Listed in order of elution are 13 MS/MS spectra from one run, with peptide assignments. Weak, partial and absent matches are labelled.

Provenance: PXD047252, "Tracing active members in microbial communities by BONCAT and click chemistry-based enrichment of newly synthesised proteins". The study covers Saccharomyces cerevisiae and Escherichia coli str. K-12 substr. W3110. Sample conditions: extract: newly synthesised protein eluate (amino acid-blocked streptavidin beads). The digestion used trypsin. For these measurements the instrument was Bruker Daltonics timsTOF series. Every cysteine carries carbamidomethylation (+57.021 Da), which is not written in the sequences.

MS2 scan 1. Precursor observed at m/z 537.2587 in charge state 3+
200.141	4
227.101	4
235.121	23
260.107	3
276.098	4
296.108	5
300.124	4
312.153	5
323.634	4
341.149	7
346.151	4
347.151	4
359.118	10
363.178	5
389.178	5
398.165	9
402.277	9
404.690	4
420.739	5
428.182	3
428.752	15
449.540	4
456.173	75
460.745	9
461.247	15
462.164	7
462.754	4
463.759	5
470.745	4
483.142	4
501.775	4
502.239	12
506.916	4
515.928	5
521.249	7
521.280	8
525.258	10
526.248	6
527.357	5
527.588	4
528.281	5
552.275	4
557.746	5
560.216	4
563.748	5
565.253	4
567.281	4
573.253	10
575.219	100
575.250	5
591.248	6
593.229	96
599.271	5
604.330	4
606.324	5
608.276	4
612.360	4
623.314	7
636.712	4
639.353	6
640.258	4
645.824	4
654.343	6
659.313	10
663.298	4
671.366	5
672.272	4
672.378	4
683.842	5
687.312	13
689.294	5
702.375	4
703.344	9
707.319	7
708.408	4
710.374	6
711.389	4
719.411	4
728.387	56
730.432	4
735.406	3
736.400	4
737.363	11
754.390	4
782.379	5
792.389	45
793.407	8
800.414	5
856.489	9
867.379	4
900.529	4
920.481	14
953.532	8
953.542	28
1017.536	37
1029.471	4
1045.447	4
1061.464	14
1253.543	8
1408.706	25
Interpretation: HPENDPKGEGM[+15.9949]AIAK, probability 0.99
Modifications: oxidation on M11 | Elemental formula: C67H108N20O24S | Calculated mass: 1608.7566 Da | Matched intensity: 57% | Backbone bonds with an ion: 7 of 14 | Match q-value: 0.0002 | Termini: one end was not made by the enzyme | Order taken from the database: H1-P2, E3-D5, G8-E9, A12-K15
Ion assignments:
* 575.219 = b(5)-H2O+
* 593.229 = b(5)+
* 456.173 = internal-PEND
* 728.387 = y(8)-CH4SO+
* 792.389 = y(8)+
* 1017.536 = y(10)+
* 953.542 = y(10)-CH4SO+
* 1408.706 = y(14)-CH4SO+
* 235.121 = b(2)+
* 920.481 = y(9)+
* 1061.464 = b(10)+
* 359.118 = internal-END
* 402.277 = y(4)+
* 460.745 = y(9)++
* 856.489 = y(9)-CH4SO+
* 606.324 = y(6)+
* 515.928 = p-CH4SO+++
* 671.366 = y(7)-CH4SO+
* 276.098 = internal-GM[+15.9949]A
* 672.272 = b(6)-H2O+
* 346.151 = b(3)-H2O+

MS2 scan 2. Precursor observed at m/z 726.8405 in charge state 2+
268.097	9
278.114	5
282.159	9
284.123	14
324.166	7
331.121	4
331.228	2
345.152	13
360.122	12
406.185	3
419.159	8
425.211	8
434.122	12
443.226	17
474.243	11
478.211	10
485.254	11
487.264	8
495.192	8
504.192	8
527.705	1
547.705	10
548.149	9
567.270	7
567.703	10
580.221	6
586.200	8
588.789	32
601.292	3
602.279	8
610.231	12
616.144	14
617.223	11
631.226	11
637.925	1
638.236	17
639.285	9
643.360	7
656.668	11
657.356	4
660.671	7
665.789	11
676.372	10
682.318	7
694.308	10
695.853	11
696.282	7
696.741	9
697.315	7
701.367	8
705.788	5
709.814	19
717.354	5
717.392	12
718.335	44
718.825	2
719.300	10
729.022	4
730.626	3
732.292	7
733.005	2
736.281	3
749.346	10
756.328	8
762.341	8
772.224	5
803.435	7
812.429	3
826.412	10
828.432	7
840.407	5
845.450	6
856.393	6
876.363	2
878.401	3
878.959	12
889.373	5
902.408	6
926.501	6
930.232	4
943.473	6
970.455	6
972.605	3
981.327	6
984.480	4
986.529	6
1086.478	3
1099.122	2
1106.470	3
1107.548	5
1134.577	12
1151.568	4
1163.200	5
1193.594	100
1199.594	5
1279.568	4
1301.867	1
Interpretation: GSDAYNQGLSERR, probability 0.30
Ion assignments:
* 1193.594 = y(10)+
* 588.789 = y(10)-NH3++
* 443.226 = y(3)-NH3+
* 717.392 = y(6)+
* 845.450 = y(7)+
* 331.121 = b(4)+
* 736.281 = b(7)+

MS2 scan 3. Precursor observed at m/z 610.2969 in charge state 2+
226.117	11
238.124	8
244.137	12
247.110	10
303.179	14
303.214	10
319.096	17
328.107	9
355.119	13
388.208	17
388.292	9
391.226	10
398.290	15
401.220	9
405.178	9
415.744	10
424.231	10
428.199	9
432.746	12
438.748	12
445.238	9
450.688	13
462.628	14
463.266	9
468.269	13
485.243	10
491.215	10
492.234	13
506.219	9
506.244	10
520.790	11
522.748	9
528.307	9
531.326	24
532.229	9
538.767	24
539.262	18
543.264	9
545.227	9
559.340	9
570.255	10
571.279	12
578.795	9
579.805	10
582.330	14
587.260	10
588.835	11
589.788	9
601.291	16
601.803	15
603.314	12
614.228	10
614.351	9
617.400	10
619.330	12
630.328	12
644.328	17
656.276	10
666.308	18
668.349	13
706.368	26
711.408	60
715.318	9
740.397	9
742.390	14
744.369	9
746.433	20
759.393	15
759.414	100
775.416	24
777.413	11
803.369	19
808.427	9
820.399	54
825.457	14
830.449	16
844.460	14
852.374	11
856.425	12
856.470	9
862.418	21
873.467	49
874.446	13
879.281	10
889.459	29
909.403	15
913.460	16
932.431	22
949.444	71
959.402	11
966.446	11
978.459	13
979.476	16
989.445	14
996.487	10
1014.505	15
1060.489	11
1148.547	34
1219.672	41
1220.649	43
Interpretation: AAGM[+15.9949]NPMDLKR, probability 0.95
Modifications: oxidation on M4 | Elemental formula: C49H86N16O16S2 | Calculated mass: 1218.5849 Da | Matched intensity: 19% | Backbone bonds with an ion: 6 of 10 | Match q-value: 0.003 | Termini: one end was not made by the enzyme | Order taken from the database: G3-M4, P6-M7, D8-L9, K10-R11
Ion assignments:
* 759.414 = y(6)+
* 873.467 = y(7)+
* 1148.547 = y(10)+
* 531.326 = y(4)+
* 539.262 = y(9)++
* 601.291 = p-H2O++
* 398.290 = y(3)-H2O+
* 742.390 = y(6)-NH3+
* 856.425 = y(7)-NH3+
* 1060.489 = y(9)-NH3+
* 303.214 = y(2)+

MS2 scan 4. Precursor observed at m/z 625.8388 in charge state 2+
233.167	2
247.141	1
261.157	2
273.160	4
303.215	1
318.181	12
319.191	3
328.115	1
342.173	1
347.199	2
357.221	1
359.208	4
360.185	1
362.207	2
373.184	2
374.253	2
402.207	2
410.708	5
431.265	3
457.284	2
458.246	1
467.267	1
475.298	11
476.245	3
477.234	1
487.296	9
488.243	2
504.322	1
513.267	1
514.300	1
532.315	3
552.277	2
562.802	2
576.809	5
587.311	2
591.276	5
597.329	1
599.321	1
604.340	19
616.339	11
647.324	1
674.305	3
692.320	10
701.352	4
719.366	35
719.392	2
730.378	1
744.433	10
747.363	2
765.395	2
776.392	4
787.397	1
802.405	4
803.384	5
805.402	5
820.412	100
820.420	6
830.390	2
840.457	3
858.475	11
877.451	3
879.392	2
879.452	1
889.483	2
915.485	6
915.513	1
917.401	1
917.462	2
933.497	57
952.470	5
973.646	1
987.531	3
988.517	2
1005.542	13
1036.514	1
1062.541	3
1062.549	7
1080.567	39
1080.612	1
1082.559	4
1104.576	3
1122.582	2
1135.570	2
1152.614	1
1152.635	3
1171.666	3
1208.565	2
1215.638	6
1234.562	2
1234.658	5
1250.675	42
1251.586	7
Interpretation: GLFLTDETARK, probability 0.99
Modifications: none | Elemental formula: C55H91N15O18 | Calculated mass: 1249.6667 Da | Matched intensity: 65% | Backbone bonds with an ion: 10 of 10 | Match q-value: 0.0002 | Termini: one end was not made by the enzyme | Order taken from the database: none
Ion assignments:
* 820.412 = y(7)+
* 933.497 = y(8)+
* 1250.675 = p+
* 1080.567 = y(9)+
* 719.366 = y(6)+
* 604.340 = y(5)+
* 318.181 = b(3)+
* 475.298 = y(4)+
* 1062.549 = y(9)-H2O+
* 915.485 = y(8)-H2O+
* 803.384 = y(7)-NH3+
* 410.708 = y(7)++
* 776.392 = b(7)+
* 802.405 = y(7)-H2O+
* 701.352 = y(6)-H2O+
* 431.265 = b(4)+
* 532.315 = b(5)+
* 1104.576 = b(10)+
* 362.207 = internal-FLT
* 374.253 = y(3)+
* 587.311 = y(5)-NH3+
* 457.284 = y(4)-H2O+
* 357.221 = y(3)-NH3+
* 514.300 = b(5)-H2O+
* 360.185 = y(6)++
* 458.246 = y(8)-H2O++
* 303.215 = y(2)+
* 597.329 = y(10)++
* 477.234 = internal-FLTD

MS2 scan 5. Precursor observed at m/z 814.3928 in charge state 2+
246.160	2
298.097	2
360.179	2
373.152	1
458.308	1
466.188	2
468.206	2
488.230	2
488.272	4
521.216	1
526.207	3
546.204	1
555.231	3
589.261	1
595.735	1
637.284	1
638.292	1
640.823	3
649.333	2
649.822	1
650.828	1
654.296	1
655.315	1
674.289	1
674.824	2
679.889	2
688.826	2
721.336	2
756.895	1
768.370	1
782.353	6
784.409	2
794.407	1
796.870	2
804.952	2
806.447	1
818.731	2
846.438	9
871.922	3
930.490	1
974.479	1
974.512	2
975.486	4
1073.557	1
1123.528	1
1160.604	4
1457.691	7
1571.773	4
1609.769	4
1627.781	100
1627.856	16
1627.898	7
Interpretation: GLCHSVQGTAEELAR, probability 0.99
Modifications: only the fixed ones | Elemental formula: C66H110N22O24S | Calculated mass: 1626.7784 Da | Matched intensity: 18% | Backbone bonds with an ion: 7 of 14 | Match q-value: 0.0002 | Termini: one end was not made by the enzyme | Order taken from the database: G1-L2, G8-L13, A14-R15
Ion assignments:
* 846.438 = y(8)+
* 1457.691 = y(13)+
* 782.353 = b(7)+
* 1160.604 = y(11)+
* 555.231 = b(5)+
* 640.823 = y(12)-NH3++
* 468.206 = b(4)+
* 246.160 = y(2)+
* 649.333 = y(12)++
* 654.296 = b(6)+
* 1073.557 = y(10)+
* 974.479 = y(9)+

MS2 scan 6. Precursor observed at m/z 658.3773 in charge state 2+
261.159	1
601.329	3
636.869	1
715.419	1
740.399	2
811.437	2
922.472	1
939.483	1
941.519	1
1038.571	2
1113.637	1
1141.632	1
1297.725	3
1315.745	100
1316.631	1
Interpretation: FIVQARPETVR, probability 0.90
Modifications: none | Elemental formula: C59H98N18O16 | Calculated mass: 1314.7408 Da | Matched intensity: 94% | Backbone bonds with an ion: 4 of 10 | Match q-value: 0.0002 | Termini: one end was not made by the enzyme | Order taken from the database: F1-I2, V3-R6, P7-E8, T9-V10
Ion assignments:
* 1315.745 = p+
* 601.329 = y(5)+
* 740.399 = y(6)-NH3+
* 1038.571 = y(9)-NH3+
* 811.437 = y(7)-NH3+
* 941.519 = b(8)+
* 715.419 = b(6)+
* 1113.637 = a(10)+
* 261.159 = b(2)+
* 1141.632 = b(10)+

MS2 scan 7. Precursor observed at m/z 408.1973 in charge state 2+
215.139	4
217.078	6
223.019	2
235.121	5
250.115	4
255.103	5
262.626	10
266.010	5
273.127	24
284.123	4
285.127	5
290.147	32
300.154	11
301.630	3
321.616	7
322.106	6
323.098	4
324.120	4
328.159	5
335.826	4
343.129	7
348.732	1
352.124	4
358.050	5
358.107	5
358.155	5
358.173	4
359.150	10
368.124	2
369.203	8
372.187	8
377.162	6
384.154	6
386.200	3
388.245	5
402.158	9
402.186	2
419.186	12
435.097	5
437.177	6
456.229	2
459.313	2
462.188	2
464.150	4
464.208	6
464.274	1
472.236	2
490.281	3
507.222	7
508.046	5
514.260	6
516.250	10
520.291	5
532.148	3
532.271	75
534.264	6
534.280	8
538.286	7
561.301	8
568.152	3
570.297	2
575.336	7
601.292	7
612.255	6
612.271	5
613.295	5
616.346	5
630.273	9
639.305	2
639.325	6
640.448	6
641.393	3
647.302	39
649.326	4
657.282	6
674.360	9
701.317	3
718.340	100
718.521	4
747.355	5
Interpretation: PADLEDR, probability 0.98
Modifications: none | Elemental formula: C33H54N10O14 | Calculated mass: 814.3821 Da | Matched intensity: 45% | Backbone bonds with an ion: 5 of 6 | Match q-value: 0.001 | Termini: one end was not made by the enzyme | Order taken from the database: D6-R7
Ion assignments:
* 718.340 = y(6)+
* 532.271 = y(4)+
* 647.302 = y(5)+
* 290.147 = y(2)+
* 419.186 = y(3)+
* 300.154 = internal-ADL
* 402.158 = y(3)-NH3+
* 630.273 = y(5)-NH3+
* 514.260 = y(4)-H2O+
* 284.123 = b(3)+
* 701.317 = y(6)-NH3+

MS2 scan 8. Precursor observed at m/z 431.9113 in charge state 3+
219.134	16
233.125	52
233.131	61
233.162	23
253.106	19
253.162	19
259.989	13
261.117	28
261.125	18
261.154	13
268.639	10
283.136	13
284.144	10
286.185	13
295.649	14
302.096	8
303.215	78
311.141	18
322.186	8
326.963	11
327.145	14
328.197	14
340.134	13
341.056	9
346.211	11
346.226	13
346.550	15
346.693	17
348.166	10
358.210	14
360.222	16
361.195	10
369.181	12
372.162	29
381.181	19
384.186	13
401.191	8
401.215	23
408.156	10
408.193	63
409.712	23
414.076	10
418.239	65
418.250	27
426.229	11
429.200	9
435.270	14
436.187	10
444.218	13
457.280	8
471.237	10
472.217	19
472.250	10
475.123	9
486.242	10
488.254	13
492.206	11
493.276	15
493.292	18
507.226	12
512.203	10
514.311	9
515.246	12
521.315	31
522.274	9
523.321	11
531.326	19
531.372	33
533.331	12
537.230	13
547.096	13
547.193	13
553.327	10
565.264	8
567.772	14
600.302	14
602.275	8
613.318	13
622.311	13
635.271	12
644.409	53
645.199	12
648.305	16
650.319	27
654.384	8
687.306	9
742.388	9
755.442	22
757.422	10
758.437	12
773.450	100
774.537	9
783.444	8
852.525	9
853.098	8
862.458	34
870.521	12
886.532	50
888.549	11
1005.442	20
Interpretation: PYFLEILDKR, probability 0.99
Modifications: none | Elemental formula: C62H96N14O16 | Calculated mass: 1292.7129 Da | Matched intensity: 33% | Backbone bonds with an ion: 7 of 9 | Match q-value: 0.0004 | Termini: one end was not made by the enzyme | Order taken from the database: P1-Y2, K9-R10
Ion assignments:
* 773.450 = y(6)+
* 303.215 = y(2)+
* 418.239 = y(3)+
* 408.193 = b(3)+
* 233.131 = a(2)+
* 644.409 = y(5)+
* 886.532 = y(7)+
* 650.319 = b(5)+
* 401.215 = y(3)-NH3+
* 755.442 = y(6)-H2O+
* 531.326 = y(4)+
* 261.125 = b(2)+
* 286.185 = y(2)-NH3+

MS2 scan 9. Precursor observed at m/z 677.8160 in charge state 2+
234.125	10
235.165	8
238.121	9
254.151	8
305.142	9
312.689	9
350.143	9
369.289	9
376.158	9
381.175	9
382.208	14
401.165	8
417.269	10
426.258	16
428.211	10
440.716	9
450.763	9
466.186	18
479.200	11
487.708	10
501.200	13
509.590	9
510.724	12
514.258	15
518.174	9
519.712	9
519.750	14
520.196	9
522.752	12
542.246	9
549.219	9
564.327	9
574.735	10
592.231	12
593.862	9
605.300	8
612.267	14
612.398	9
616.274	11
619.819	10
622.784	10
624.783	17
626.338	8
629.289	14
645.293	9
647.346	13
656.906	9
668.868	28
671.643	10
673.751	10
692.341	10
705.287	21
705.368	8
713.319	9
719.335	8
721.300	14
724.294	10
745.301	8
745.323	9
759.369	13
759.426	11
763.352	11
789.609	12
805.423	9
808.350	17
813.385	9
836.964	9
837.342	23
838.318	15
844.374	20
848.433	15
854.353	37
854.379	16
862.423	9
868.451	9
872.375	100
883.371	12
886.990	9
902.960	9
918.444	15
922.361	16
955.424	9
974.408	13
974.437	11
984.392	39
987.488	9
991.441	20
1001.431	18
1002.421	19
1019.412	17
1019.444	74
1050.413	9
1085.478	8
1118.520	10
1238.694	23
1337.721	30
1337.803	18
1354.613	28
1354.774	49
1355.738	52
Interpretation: EQGLNSENFVAF, probability 0.99
Modifications: none | Elemental formula: C60H87N15O21 | Calculated mass: 1353.6201 Da | Matched intensity: 25% | Backbone bonds with an ion: 6 of 11 | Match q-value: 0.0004 | Termini: one end was not made by the enzyme | Order taken from the database: E1-L4, E7-N8, A11-F12
Ion assignments:
* 872.375 = b(8)+
* 1019.444 = b(9)+
* 854.353 = b(8)-H2O+
* 991.441 = a(9)+
* 844.374 = a(8)+
* 1002.421 = b(9)-NH3+
* 1001.431 = b(9)-H2O+
* 514.258 = a(5)+
* 612.267 = b(6)-NH3+
* 629.289 = b(6)+
* 1118.520 = b(10)+
* 428.211 = b(4)+
* 542.246 = b(5)+
* 813.385 = y(7)+

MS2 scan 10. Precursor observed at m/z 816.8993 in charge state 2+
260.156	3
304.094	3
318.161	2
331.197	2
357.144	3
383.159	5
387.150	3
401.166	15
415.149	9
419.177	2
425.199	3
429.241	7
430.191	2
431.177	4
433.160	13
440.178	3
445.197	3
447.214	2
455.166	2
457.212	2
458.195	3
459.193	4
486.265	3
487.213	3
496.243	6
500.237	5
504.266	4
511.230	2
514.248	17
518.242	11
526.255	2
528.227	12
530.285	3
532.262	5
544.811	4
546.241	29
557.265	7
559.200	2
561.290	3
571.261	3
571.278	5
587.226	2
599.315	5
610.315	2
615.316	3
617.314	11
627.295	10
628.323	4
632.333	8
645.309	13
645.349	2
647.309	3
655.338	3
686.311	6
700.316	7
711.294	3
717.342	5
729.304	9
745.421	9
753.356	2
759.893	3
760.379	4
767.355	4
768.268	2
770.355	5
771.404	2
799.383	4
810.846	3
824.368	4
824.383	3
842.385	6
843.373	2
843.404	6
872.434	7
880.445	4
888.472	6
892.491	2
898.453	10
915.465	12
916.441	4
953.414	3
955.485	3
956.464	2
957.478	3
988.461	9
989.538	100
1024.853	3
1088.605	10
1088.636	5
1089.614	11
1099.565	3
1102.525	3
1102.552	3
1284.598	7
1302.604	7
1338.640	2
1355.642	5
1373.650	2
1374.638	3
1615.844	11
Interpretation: DTTTIIDGVGEEAAIQ, probability 0.99
Modifications: none | Elemental formula: C68H113N17O29 | Calculated mass: 1631.7890 Da | Matched intensity: 19% | Backbone bonds with an ion: 8 of 15 | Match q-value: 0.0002 | Termini: one end was not made by the enzyme | Order taken from the database: D1-T4, G8-V9, G10-E11, E12-A13, I15-Q16
Ion assignments:
* 514.248 = b(5)-H2O+
* 401.166 = b(4)-H2O+
* 898.453 = b(9)-H2O+
* 988.461 = y(10)+
* 1284.598 = b(13)-H2O+
* 1302.604 = b(13)+
* 700.316 = y(7)-NH3+
* 717.342 = y(7)+
* 532.262 = b(5)+
* 1355.642 = b(14)-H2O+
* 760.379 = b(7)+
* 504.266 = a(5)+
* 799.383 = b(8)-H2O+
* 955.485 = b(10)-H2O+
* 1102.525 = b(11)+
* 260.156 = y(2)+
* 331.197 = y(3)+
* 1373.650 = b(14)+
* 419.177 = b(4)+
* 645.349 = b(6)+

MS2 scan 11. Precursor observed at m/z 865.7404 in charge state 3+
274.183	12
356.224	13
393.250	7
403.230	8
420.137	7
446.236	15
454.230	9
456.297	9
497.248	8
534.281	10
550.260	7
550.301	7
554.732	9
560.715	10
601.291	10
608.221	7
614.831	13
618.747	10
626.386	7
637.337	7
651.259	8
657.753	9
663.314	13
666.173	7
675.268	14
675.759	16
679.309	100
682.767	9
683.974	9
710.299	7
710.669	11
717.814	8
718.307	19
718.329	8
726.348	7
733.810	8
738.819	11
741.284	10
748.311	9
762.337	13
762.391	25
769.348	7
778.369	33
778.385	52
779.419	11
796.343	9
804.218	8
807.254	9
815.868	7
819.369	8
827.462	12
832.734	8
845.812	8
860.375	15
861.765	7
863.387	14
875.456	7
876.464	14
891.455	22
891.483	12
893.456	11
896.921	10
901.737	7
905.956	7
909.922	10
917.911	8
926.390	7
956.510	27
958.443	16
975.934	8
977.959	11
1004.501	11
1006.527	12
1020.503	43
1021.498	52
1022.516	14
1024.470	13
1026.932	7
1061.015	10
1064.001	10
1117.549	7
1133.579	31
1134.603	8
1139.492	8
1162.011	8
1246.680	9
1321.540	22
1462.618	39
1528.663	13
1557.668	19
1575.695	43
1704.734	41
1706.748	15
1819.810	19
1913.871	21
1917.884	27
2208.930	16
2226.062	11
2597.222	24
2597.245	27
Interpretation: LNKCDMVDDEELLELVEM[+15.9949]EVR, probability 0.99
Modifications: oxidation on M18 | Elemental formula: C107H179N27O41S3 | Calculated mass: 2594.1914 Da | Matched intensity: 37% | Backbone bonds with an ion: 11 of 20 | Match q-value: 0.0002 | Termini: one end was not made by the enzyme | Order taken from the database: L1-K3, C4-M6, V7-E11, V20-R21
Ion assignments:
* 679.309 = y(5)+
* 1021.498 = y(8)+ isotope
* 1020.503 = y(8)+
* 1575.695 = b(13)+
* 1704.734 = b(14)+
* 1462.618 = b(12)+
* 778.369 = y(6)+
* 1133.579 = y(9)+
* 891.455 = y(7)+
* 1557.668 = b(13)-H2O+
* 446.236 = y(7)++
* 675.268 = b(11)++
* 762.337 = b(6)+
* 614.831 = y(10)-H2O++
* 356.224 = b(3)+
* 827.462 = y(7)-CH4SO+
* 274.183 = y(2)+
* 1246.680 = y(10)+
* 403.230 = y(3)+
* 550.260 = y(4)+

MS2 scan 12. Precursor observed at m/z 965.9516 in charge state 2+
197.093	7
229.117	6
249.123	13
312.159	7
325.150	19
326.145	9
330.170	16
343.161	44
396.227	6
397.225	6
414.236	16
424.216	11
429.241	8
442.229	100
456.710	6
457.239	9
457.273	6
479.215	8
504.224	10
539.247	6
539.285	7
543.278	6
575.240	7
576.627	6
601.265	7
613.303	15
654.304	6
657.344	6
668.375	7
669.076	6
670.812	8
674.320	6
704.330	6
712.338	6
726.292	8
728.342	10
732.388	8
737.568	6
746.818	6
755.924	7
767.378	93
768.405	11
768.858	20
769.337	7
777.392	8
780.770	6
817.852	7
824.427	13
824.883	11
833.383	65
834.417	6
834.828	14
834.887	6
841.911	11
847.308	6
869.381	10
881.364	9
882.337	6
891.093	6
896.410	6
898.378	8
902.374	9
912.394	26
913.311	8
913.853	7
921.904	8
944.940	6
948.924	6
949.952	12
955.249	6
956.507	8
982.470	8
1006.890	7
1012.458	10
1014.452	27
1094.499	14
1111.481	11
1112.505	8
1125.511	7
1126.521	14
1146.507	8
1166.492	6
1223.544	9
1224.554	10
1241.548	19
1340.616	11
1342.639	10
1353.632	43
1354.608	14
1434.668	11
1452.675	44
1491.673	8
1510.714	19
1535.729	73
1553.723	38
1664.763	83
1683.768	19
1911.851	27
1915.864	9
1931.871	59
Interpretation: EVNVPDIGGDEVEVTEVM, probability 0.99
Modifications: none | Elemental formula: C81H131N19O33S | Calculated mass: 1929.8877 Da | Matched intensity: 44% | Backbone bonds with an ion: 13 of 17 | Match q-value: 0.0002 | Termini: one end was not made by the enzyme | Order taken from the database: E1-V2, G9-E11, V17-M18
Ion assignments:
* 442.229 = b(4)+
* 767.378 = b(7)+
* 1664.763 = b(16)-H2O+
* 1535.729 = b(15)-H2O+
* 343.161 = b(3)+
* 1452.675 = b(14)+
* 1353.632 = b(13)+
* 1553.723 = b(15)+
* 325.150 = b(3)-H2O+
* 414.236 = a(4)+
* 824.427 = b(8)+
* 249.123 = y(2)+
* 424.216 = b(4)-H2O+
* 1434.668 = b(14)-H2O+
* 1224.554 = b(12)+
* 1146.507 = y(11)-H2O+
* 479.215 = y(4)+
* 1125.511 = b(11)+
* 539.285 = b(5)+
* 229.117 = b(2)+
* 654.304 = b(6)+

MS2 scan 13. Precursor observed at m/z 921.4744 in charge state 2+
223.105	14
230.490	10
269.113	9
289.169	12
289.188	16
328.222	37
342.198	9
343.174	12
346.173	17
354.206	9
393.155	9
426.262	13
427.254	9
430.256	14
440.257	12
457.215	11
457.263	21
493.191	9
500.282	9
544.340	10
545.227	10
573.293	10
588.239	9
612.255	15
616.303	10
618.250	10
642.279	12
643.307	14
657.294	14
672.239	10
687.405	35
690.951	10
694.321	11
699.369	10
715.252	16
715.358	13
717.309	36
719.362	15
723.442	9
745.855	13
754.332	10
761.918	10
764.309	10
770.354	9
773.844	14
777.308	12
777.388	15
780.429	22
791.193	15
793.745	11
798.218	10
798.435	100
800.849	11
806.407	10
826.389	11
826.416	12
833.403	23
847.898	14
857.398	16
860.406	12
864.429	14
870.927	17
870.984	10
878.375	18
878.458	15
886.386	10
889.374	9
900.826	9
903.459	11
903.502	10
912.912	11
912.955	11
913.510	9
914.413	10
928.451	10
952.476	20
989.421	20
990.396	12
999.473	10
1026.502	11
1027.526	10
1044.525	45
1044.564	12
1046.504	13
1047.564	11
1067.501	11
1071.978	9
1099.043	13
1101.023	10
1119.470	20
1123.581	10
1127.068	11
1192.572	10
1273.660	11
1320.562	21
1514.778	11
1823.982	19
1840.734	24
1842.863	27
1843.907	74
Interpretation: AILVESGQPVEFDEPLV, probability 0.85
Modifications: none | Elemental formula: C84H132N18O28 | Calculated mass: 1840.9458 Da | Matched intensity: 18% | Backbone bonds with an ion: 4 of 16 | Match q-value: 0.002 | Termini: one end was not made by the enzyme | Order taken from the database: A1-Q8, P9-E11, F12-D13, P15-V17
Ion assignments:
* 798.435 = b(8)+
* 1044.525 = y(9)+
* 328.222 = y(3)+
* 780.429 = b(8)-H2O+
* 457.263 = y(4)+
* 878.458 = b(9)-NH3+
* 719.362 = y(6)+
* 1026.502 = y(9)-H2O+
* 912.955 = p-NH3++